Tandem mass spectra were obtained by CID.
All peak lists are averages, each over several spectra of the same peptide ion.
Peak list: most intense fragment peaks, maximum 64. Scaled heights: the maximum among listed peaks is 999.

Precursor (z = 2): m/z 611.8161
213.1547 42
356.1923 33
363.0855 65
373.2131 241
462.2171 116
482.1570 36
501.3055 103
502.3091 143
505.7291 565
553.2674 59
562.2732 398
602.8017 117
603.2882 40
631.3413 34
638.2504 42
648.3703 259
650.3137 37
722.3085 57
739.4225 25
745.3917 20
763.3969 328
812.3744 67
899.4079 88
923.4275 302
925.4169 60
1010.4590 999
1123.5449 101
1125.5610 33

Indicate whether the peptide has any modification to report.
Yes, the following: carbamidomethylation on C4.

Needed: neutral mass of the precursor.
That works out to 1221.618 Da: (m/z − 1.00728) × 2.

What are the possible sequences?
VLSC[+57.0215]DFKPTR (99%)

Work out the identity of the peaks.
373.21	y3 +PTR
501.31	y4 +K
648.37	y5 +F
763.40	y6 +D
923.43	y7 +C[+57.0215]
462.22	y7(2+)
1010.46	y8 +S
505.73	y8(2+)
1123.54	y9 +L
562.27	y9(2+)
213.15	b2 +VL
722.31	b6
356.19	y3-NH3
631.34	y5-NH3
745.39	y6-H2O
553.27	y9-H2O(2+)
602.80	precursor-H2O(2+)
603.29	precursor-NH3(2+)
363.09	SC[+57.0215]D internal

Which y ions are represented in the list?
y3, y4, y5, y6, y7, y8 and y9.

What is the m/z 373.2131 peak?
The peak at m/z 373.2131 is the ion y3, which here means the last 3 residues (PTR), charge 1+.